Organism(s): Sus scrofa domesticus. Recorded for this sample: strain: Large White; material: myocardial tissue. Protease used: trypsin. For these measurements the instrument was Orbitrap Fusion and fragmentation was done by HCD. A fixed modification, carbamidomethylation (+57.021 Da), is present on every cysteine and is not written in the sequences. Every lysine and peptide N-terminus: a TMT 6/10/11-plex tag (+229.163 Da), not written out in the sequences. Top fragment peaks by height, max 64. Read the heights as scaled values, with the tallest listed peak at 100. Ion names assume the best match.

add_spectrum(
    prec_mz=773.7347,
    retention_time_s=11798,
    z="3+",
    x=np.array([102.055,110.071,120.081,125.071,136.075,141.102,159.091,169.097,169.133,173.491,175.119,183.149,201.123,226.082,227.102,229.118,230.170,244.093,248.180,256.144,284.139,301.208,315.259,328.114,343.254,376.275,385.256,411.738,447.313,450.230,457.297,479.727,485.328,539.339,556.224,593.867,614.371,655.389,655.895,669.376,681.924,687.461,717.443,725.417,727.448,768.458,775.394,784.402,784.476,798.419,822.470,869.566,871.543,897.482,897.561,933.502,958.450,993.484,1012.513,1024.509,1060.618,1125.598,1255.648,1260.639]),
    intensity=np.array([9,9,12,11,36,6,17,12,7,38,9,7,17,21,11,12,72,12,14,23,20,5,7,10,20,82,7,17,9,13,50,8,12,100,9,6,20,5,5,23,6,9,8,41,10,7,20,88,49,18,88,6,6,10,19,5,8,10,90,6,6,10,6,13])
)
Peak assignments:
* 376.28 = y1
* 539.34 = y2
* 725.42 = y3
* 822.47 = y4
* 411.74 = y4^2
* 343.25 = b1
* 457.30 = b2
* 669.38 = b4
* 784.40 = b5
* 897.48 = b6
* 1012.51 = b7
* 1125.60 = b8
* 933.50 = y5-H2O
* 315.26 = a1
* 201.12 = internal DI-CO
* 226.08 = internal EN-H2O
* 227.10 = internal EP
* 229.12 = internal DI
* 244.09 = internal EN
* 256.14 = internal PW-CO
* 284.14 = internal PW
* 328.11 = internal PDD
* 556.22 = internal PDDID
* 102.06 = E immonium
* 136.08 = Y immonium
* 159.09 = W immonium
* 230.17 = tag ion
What it could be:
- INPDDIDLENEPWYK, 99%
Mods: only the fixed ones
Formula: C100[13C]8H161N21[15N]2O33
Monoisotopic mass: 2318.1836 Da
Mass error: -0.6 ppm
Matched intensity: 68%
Cleavages seen: 11 of 14
Stretches of unproven order: P3-D4, E9-E11